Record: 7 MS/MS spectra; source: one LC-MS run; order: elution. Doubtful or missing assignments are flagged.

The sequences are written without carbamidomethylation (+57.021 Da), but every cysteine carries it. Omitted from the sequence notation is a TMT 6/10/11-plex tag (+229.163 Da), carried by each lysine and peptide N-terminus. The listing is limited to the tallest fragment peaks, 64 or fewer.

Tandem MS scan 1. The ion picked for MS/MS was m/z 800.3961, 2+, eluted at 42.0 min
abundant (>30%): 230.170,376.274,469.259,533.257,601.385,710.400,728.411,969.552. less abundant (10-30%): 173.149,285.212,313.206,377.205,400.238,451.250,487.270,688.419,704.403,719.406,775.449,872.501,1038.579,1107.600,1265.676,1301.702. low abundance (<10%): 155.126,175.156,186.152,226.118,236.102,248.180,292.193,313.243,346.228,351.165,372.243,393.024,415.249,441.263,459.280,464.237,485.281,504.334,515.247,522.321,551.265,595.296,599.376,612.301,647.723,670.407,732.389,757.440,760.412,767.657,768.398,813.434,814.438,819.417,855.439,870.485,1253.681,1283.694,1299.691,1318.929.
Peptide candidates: {"M(+15.99)SS(+79.97)PPSSPQK": "near certain, 99%"}
Annotated peaks: 230.170 = intact tag | 376.274 = y1 | 377.205 = b1 | 400.238 = b2-CH4SO | 464.237 = b2 | 485.281 = y7++ | 504.334 = y2 | 533.257 = b3-H3PO4 | 601.385 = y3 | 612.301 = y9++ | 670.407 = y4-H2O | 688.419 = y4 | 757.440 = y5-H2O | 768.398 = p-CH4SO++ | 775.449 = y5 | 872.501 = y6 | 969.552 = y7 | 1038.579 = y8-H3PO4

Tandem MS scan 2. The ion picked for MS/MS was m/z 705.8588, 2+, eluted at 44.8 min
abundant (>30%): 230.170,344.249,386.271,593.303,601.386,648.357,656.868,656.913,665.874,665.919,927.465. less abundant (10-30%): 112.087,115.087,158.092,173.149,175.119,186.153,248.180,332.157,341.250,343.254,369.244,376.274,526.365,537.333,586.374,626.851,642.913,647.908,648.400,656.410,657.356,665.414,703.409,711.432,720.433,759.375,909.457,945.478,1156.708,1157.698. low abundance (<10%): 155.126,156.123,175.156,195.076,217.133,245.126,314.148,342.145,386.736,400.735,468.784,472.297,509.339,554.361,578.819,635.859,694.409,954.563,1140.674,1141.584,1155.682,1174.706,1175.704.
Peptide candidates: {"RPAPS(+79.97)PFSSR": "very likely, 90%"}
Annotated peaks: 112.087 = imm(R-NH3) | 158.092 = y1-NH3 | 175.119 = y1 | 230.170 = intact tag | 245.126 = y2-NH3 | 332.157 = y3-NH3 | 386.271 = b1 | 526.365 = a3 | 537.333 = b3-NH3 | 554.361 = b3 | 593.303 = y5 | 656.868 = p-H3PO4++ | 720.433 = b5-H3PO4 | 759.375 = y7-H3PO4 | 927.465 = y9-H3PO4

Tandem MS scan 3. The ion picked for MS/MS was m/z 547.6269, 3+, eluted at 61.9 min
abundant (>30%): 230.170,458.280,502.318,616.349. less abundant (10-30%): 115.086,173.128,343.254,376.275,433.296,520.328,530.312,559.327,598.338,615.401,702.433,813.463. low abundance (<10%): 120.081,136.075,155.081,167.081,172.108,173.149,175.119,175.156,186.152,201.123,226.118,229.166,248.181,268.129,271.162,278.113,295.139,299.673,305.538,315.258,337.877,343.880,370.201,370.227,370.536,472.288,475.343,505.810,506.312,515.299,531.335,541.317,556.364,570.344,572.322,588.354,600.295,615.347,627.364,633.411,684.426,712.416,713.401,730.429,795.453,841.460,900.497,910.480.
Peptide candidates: {"LDTGPQSLS(+79.97)GK": "likely, 65%", "LDTGPQS(+79.97)LSGK": "long shot, 30%"}
Annotated peaks under the best match: 155.081 = GP internal | 173.128 = SL-CO internal | 201.123 = SL internal | 226.118 = PQ internal | 230.170 = intact tag | 315.258 = a1 | 343.254 = b1 | 376.275 = y1 | 433.296 = y2 | 458.280 = b2 | 502.318 = y3-H3PO4 | 531.335 = a3 | 541.317 = b3-H2O | 559.327 = b3 | 588.354 = a4 | 598.338 = b4-H2O | 600.295 = y3 | 615.401 = y4-H3PO4 | 616.349 = b4 | 702.433 = y5-H3PO4 | 713.401 = b5 | 813.463 = a6 | 841.460 = b6 | 910.480 = b7-H2O

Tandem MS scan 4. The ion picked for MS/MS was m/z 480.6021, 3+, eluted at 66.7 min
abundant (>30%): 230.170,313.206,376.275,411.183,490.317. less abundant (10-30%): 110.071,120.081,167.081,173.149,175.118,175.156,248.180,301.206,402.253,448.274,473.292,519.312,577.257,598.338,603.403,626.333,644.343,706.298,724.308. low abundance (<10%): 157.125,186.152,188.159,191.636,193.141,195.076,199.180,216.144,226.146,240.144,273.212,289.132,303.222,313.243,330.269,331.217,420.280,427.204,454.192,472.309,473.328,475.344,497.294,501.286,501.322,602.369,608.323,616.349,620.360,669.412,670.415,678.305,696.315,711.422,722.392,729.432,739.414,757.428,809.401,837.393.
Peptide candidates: {"T(+79.97)PSELINK": "near certain, 99%"}
Annotated peaks: 230.170 = intact tag | 376.275 = y1 | 411.183 = b1 | 472.309 = y2-H2O | 473.292 = y2-NH3 | 490.317 = y2 | 497.294 = b3-H3PO4 | 577.257 = b3-H2O | 603.403 = y3 | 626.333 = b4-H3PO4 | 696.315 = a4 | 706.298 = b4-H2O | 724.308 = b4 | 739.414 = b5-H3PO4 | 809.401 = a5 | 837.393 = b5

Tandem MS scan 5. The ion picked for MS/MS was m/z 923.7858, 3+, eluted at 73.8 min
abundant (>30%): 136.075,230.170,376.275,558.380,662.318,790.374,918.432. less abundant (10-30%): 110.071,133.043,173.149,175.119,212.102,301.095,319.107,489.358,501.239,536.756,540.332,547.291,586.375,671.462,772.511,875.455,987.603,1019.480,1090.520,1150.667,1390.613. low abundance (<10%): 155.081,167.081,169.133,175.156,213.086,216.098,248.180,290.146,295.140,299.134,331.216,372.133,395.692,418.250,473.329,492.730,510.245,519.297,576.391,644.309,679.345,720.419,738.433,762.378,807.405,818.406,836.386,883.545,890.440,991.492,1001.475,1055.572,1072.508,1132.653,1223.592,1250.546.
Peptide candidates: {"TSEDQQTACGTIYSQTLS(+79.97)IK": "very likely, 95%"}
Annotated peaks: 133.043 = imm(C(cam)) | 136.075 = imm(Y) | 216.098 = SQ internal | 230.170 = intact tag | 301.095 = CGT-H2O internal | 319.107 = CGT internal | 331.216 = b1 | 376.275 = y1 | 418.250 = b2 | 489.358 = y2 | 519.297 = a3 | 547.291 = b3 | 558.380 = y3-H3PO4 | 644.309 = b4-H2O | 662.318 = b4 | 671.462 = y4-H3PO4 | 762.378 = a5 | 772.511 = y5-H3PO4 | 790.374 = b5 | 890.440 = a6 | 918.432 = b6 | 987.603 = y7-H3PO4 | 991.492 = a7 | 1001.475 = b7-H2O | 1019.480 = b7 | 1072.508 = b8-H2O | 1090.520 = b8 | 1150.667 = y8-H3PO4 | 1250.546 = b9 | 1390.613 = b11-H2O

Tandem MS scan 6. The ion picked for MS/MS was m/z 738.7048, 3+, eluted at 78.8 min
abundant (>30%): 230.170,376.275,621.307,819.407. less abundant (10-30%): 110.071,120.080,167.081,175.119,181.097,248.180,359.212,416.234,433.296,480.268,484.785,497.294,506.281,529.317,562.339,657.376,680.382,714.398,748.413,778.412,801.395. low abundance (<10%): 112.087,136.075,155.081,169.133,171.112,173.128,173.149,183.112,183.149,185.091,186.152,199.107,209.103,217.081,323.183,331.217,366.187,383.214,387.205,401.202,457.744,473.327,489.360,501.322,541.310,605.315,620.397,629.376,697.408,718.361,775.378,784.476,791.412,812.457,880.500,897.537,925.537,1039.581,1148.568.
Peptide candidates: {"EFDPTITDASLSLPS(+79.97)RR": "very likely, 90%", "EFDPTITDASLS(+79.97)LPSRR": "long shot, 5%"}
Annotated peaks under the best match: 112.087 = imm(R-NH3) | 120.080 = imm(F) | 175.119 = y1 | 230.170 = intact tag | 331.217 = y2 | 359.212 = b1 | 401.202 = ITDA internal | 484.785 = y9-H3PO4++ | 497.294 = y4-H3PO4 | 506.281 = b2 | 621.307 = b3 | 697.408 = y6-H3PO4 | 718.361 = b4 | 748.413 = y14-H3PO4++ | 791.412 = a5 | 801.395 = b5-H2O | 819.407 = b5 | 1148.568 = b8

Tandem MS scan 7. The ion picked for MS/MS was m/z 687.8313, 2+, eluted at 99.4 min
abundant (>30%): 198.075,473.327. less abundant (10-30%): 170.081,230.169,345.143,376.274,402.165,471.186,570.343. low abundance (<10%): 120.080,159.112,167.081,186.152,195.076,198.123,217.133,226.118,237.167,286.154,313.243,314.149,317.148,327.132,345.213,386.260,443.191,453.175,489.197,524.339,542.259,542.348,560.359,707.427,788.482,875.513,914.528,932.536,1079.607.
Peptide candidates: {"S(+79.97)PGPSS(+79.97)PK": "toss-up, 50%", "S(+79.97)PGPS(+79.97)SPK": "long shot, 30%", "SPGPS(+79.97)S(+79.97)PK": "long shot, 5%"}
Annotated peaks under the best match: 230.169 = intact tag | 376.274 = y1 | 473.327 = y2 | 542.348 = y3-H3PO4

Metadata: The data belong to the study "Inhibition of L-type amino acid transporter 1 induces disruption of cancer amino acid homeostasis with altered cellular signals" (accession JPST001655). The sample was taken from Homo sapiens. Sample details: material: biliary tract cancer cells; strain: KKU-100; time: 15 min; extract: Fe(III)-IMAC phosphopeptide enrichment. The peptides come from proteins digested with trypsin. Spectra were acquired on Q Exactive.